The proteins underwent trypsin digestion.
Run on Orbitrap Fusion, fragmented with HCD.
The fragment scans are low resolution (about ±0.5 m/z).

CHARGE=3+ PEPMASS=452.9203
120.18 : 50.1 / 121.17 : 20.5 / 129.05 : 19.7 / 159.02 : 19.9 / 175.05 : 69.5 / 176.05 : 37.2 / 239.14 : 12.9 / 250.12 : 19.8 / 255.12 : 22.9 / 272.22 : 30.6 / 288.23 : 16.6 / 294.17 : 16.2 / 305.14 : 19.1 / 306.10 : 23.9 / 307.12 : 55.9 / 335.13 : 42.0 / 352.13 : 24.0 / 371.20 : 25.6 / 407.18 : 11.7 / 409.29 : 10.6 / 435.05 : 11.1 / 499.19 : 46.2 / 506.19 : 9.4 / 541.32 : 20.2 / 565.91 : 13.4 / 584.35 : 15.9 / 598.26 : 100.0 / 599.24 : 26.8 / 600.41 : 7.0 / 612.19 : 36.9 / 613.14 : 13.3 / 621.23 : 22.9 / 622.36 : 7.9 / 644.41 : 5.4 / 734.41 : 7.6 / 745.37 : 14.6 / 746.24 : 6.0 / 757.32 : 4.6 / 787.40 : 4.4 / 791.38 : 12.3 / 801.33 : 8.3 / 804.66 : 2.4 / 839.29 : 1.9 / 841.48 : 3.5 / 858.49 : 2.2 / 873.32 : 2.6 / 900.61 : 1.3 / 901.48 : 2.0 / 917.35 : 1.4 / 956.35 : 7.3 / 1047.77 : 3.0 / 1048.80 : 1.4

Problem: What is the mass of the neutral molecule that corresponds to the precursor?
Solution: Neutral mass: 1355.739 Da; formula: (m/z − 1.00728) × 3.

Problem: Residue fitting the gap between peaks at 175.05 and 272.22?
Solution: The interval measures 97.17 and matches proline (P), residue mass 97.05.

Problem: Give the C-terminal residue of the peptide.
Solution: Arginine, symbol R.

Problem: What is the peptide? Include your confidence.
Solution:
- HTLM[+15.9949]LFGGIVPR - very high, 99%

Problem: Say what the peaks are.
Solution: 175.05 (y(1)), 239.14 (b(2)), 250.12 (b(4)(2+)), 255.12 (y(2)-17), 272.22 (y(2)), 307.12 (b(5)(2+)), 352.13 (b(3)), 371.20 (y(3)), 499.19 (b(4)), 541.32 (y(5)), 598.26 (y(6)), 599.24 (y(6) 13C), 612.19 (b(5)), 613.14 (b(5) 13C), 745.37 (y(7)), 746.24 (y(7) 13C), 841.48 (y(8)-17), 858.49 (y(8)), 873.32 (b(8))

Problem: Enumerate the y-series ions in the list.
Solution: y1, y2, y3, y5, y6, y7 and y8.

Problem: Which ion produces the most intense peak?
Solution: Ion: y(6). m/z: 598.26. Corresponds to the last 6 residues (GGIVPR), charge 1+.